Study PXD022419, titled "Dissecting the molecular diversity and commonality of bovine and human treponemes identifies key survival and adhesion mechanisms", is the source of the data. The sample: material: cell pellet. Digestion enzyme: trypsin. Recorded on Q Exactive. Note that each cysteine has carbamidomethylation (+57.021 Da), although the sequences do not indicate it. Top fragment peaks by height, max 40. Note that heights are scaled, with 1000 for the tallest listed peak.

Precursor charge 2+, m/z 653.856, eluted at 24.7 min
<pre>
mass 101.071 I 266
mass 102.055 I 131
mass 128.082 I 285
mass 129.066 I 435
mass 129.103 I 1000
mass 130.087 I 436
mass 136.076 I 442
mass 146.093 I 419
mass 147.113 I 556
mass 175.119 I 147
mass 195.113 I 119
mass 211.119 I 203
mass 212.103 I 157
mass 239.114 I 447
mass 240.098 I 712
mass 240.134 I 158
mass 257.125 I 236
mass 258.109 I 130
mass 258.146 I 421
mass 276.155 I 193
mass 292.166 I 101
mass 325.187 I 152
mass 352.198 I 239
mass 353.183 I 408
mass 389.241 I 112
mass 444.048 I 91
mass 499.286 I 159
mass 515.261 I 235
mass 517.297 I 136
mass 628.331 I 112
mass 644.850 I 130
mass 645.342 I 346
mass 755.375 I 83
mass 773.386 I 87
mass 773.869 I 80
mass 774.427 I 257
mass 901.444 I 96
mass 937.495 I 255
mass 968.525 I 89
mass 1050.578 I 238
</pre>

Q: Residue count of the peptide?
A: A total of 10 residues.

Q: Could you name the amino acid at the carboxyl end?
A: K, that is, lysine.

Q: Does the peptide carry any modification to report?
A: No, nothing to report.

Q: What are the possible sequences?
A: QQLYKEQLEK
ID confidence: 0.99
Not ruled out: none close

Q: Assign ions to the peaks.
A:
mz,ion
129.10,y1-H2O
240.10,b2-NH3
147.11,y1
239.11,b2-H2O
136.08,imm Y
130.09,y1-NH3
258.15,y2-H2O
353.18,b3-NH3
645.34,precursor-NH3++
101.07,a1
774.43,y6
937.50,y7
352.20,b3-H2O
1050.58,y8
257.13,b2
515.26,b4-H2O
276.16,y2
499.29,y4-H2O
517.30,y4
102.06,imm E
258.11,internal EQ
644.85,precursor-H2O++
628.33,y5-H2O
389.24,y3
292.17,internal YK
901.44,b7-NH3
773.39,b6-NH3